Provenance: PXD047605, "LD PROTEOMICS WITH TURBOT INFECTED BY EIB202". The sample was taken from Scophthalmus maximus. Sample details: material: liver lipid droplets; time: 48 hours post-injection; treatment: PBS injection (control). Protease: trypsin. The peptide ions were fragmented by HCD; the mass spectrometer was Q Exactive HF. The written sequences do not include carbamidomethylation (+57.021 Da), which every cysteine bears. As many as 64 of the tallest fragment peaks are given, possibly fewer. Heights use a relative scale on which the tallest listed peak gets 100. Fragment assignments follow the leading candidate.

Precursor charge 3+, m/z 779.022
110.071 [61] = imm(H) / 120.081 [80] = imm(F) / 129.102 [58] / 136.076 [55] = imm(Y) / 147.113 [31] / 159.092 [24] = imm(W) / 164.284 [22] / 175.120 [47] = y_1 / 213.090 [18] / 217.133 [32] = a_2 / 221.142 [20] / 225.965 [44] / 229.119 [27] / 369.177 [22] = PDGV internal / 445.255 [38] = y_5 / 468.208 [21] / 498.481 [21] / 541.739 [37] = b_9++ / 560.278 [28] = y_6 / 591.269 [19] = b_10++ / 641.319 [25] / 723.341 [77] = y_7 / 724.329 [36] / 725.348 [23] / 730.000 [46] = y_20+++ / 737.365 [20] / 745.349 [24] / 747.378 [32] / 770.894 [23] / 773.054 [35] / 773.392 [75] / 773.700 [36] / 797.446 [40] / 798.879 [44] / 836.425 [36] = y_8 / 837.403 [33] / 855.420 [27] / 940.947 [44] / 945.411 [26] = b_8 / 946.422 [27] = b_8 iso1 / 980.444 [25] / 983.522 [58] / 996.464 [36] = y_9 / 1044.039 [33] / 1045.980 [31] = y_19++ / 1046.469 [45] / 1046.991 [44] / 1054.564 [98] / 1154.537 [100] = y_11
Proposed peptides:
#1 FPDGVEWNHVSACIYN[+0.9840]GGGVR [almost certain]
Mods: deamidation on N16
Calculated mass: 2334.0488 Da
Intensity explained: 43%
Cleavages seen: 11 of 20
Measured neutral mass: 2334.044 Da